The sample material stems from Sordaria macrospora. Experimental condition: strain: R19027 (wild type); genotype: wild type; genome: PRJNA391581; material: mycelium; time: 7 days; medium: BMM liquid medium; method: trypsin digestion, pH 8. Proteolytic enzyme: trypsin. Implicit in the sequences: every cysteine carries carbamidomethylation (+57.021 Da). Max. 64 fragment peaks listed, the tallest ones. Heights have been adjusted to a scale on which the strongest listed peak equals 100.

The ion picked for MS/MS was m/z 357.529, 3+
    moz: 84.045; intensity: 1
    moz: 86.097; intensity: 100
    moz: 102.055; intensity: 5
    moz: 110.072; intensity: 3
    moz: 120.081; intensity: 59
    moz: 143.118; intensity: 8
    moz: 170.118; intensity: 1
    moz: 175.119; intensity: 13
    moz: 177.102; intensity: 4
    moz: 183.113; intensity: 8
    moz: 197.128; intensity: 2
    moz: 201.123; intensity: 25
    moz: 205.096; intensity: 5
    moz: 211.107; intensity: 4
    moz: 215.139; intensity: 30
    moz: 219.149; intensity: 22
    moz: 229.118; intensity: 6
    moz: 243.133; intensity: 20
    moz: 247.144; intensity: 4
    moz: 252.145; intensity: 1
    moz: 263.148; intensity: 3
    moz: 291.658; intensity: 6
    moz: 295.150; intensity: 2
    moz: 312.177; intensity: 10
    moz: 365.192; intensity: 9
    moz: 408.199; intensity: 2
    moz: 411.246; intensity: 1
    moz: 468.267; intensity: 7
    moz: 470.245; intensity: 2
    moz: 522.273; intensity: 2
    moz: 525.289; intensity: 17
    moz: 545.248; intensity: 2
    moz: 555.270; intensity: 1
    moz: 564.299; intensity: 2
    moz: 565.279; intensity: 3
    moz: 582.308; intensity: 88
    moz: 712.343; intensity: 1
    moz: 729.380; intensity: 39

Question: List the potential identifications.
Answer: IEVFGGGVHR (0.99)

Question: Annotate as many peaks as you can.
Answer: 84.045 = immonium E-H2O, 86.097 = immonium L/I, 102.055 = immonium E, 110.072 = immonium H, 120.081 = immonium F, 175.119 = y1, 177.102 = FG-CO internal, 201.123 = EV-CO internal, 205.096 = FG internal, 211.107 = EV-H2O internal, 215.139 = a2, 219.149 = VF-CO internal, 229.118 = EV internal, 243.133 = b2, 247.144 = VF internal, 263.148 = y5 2+, 291.658 = y6 2+, 295.150 = y2-NH3, 312.177 = y2, 365.192 = y7 2+, 411.246 = y3, 468.267 = y4, 470.245 = y9-H2O 2+, 525.289 = y5, 565.279 = y6-NH3, 582.308 = y6, 729.380 = y7

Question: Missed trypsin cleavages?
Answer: None.

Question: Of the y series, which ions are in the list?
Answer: y1, y2, y3, y4, y5, y6 and y7.